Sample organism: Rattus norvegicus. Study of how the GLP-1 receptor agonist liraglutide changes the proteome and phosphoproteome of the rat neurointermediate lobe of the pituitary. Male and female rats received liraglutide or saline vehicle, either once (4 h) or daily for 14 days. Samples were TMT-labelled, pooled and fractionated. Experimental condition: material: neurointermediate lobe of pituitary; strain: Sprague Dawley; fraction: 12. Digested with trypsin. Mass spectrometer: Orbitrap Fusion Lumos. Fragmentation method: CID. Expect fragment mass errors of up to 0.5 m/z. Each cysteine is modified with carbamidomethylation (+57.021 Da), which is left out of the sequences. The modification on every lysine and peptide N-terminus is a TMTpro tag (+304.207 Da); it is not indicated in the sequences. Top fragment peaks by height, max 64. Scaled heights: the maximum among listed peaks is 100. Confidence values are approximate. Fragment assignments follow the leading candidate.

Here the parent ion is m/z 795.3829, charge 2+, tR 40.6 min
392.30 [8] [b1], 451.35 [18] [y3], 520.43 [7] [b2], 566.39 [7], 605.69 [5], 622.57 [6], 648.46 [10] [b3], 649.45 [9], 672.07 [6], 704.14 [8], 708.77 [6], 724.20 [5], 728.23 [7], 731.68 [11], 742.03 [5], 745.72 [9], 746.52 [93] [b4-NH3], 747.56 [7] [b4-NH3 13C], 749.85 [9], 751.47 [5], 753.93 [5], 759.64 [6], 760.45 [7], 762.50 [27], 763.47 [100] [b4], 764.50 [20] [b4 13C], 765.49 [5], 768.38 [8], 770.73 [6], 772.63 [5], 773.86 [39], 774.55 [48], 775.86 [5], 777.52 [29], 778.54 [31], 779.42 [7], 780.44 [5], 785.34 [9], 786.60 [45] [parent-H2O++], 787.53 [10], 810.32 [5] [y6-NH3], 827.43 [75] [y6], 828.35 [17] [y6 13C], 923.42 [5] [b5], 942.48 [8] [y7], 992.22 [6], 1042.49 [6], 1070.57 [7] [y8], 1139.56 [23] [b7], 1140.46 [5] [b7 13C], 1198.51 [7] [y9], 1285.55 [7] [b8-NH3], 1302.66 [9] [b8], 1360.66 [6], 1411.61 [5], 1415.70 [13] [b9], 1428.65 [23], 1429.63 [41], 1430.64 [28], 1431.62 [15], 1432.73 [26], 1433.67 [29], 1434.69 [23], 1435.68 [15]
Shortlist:
* SQQDCSEYLR (0.99)
Precursor error: +2.3 ppm
Matched intensity: 46%
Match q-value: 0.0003
From protein: ubiquitinyl hydrolase 1 (Usp38, D3Z8K5)
Taxon: Rattus norvegicus
Measured neutral mass: 1588.751 Da
Stretches of unproven order: S6-E7